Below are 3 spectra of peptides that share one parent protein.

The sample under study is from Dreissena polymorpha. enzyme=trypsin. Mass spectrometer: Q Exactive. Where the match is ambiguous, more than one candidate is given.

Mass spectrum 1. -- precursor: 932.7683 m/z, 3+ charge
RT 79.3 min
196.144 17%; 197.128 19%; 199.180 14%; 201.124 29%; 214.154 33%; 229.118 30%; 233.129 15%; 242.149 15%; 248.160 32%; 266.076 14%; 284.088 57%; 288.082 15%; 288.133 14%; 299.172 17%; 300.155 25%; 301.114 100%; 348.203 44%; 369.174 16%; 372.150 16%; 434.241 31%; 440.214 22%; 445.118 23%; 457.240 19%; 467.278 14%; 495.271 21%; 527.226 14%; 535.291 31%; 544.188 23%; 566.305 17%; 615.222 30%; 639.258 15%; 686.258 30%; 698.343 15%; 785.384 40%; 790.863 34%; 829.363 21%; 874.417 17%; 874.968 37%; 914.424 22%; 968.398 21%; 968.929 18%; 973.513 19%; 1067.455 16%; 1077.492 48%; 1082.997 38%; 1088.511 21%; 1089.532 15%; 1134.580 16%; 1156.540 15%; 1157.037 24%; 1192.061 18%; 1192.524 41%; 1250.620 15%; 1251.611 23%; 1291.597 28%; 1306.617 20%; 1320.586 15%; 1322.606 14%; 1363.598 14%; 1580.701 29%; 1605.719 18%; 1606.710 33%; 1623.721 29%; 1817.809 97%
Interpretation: GQDLAFPLHPDWQVDYESYTWTK (confidence 0.99)
Annotated peaks: 248.160 y2 | 434.241 y3 | 535.291 y4 | 698.343 y5 | 785.384 y6 | 914.424 y7 | 1077.492 y8 | 1192.524 y9 | 1291.597 y10 | 1605.719 y12 | 1817.809 y14 | 1082.997 y17++ | 1156.540 y18++ | 1192.061 y19++ | 301.114 b3 | 968.929 y15-H2O++ | 284.088 b3-NH3 | 300.155 int(DLA) | 348.203 int(PLH) | 495.271 int(FPLH) | 527.226 int(PDWQ) | 1157.037 y18++ iso1 | 1606.710 y12 iso1

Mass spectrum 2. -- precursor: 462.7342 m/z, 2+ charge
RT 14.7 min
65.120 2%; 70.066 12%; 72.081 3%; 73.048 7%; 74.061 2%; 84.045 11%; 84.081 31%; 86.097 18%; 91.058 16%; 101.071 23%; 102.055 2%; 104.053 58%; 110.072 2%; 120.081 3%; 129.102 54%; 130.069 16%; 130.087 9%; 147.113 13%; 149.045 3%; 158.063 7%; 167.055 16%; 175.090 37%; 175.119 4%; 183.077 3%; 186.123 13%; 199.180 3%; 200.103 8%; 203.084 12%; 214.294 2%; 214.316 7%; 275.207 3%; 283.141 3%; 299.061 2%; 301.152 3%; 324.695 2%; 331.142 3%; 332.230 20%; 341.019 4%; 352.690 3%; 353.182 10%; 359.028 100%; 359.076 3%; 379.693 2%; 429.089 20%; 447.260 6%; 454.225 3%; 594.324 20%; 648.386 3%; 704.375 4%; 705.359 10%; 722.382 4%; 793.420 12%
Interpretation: MAQFDGKK (confidence 0.99)
Annotated peaks: 147.113 y1 | 275.207 y2 | 332.230 y3 | 447.260 y4 | 594.324 y5 | 722.382 y6 | 793.420 y7 | 203.084 b2 | 331.142 b3 | 129.102 y1-H2O | 130.087 y1-NH3 | 704.375 y6-H2O | 705.359 y6-NH3 | 352.690 y6-H2O++ | 353.182 y6-NH3++ | 175.090 a2 | 454.225 parent-NH3++ | 301.152 int(DGK) | 84.045 imm. Q-NH3 | 84.081 imm. K-NH3 | 101.071 imm. Q | 104.053 imm. M | 120.081 imm. F

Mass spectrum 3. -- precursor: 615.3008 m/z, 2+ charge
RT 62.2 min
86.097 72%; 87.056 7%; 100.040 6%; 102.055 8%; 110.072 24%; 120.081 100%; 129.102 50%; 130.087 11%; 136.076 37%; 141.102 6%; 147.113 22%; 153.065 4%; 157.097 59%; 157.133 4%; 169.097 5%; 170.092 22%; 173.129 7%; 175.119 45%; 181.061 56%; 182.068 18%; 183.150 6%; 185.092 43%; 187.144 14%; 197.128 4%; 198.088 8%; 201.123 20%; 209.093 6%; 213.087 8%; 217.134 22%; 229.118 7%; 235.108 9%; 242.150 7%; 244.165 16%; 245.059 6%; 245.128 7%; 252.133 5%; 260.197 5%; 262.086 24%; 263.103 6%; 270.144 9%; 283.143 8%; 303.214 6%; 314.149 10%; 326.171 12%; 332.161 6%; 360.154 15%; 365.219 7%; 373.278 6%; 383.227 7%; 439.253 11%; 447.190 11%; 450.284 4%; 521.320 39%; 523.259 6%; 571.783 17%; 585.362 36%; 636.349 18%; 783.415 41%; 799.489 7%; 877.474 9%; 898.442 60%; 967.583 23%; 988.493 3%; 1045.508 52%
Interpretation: SPFDFDAFKR (confidence 0.99)
Annotated peaks: 175.119 y1 | 303.214 y2 | 450.284 y3 | 521.320 y4 | 636.349 y5 | 783.415 y6 | 898.442 y7 | 1045.508 y8 | 523.259 y8++ | 571.783 y9++ | 185.092 b2 | 332.161 b3 | 447.190 b4 | 314.149 b3-H2O | 157.097 a2 | 217.134 int(PF-CO) | 235.108 int(FD-CO) | 245.128 int(PF) | 263.103 int(FD) | 360.154 int(PFD) | 120.081 imm. F

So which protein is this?
Elongation factor-1 gamma (DPMN_094530, A0A9D4L4W7).

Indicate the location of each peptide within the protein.
MAQFDGKK (134-141), SPFDFDAFKR (210-219), GQDLAFPLHPDWQVDYESYTWTK (303-325).

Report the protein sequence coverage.
41 out of 362 residues (11%).